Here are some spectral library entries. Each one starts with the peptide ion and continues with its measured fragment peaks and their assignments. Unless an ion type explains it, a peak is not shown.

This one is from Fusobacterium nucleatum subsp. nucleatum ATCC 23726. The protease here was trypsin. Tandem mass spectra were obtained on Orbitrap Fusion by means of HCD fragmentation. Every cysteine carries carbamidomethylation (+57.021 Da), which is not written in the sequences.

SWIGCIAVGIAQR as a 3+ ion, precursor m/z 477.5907
133.043 52 Imm-C(cam)
143.118 102 internal IG-CO
158.092 26 y1-NH3
159.092 42 Imm-W
171.113 57 internal IG
175.119 147 y1
185.129 18 internal IA
200.103 56 internal AQ
218.060 83 internal GC
242.151 24 internal GIA
246.125 259 a2
274.120 304 b2
286.151 69 y2-NH3
331.145 135 internal IGC
357.189 91 y3-NH3
369.194 33 b3-H2O
374.216 332 y3
387.205 71 b3
402.184 54 internal GCIA
416.231 25 a4
426.216 33 b4-H2O
444.227 61 b4
487.299 142 y4
527.295 41 y5-NH3
544.323 999 y5
576.263 49 a5
586.251 57 b5-H2O
604.258 110 b5
643.391 498 y6
689.349 21 a6
699.332 28 b6-H2O
714.428 255 y7
717.345 38 b6
770.373 20 b7-H2O
827.508 54 y8
1044.563 27 y10
Chance of being right: 99%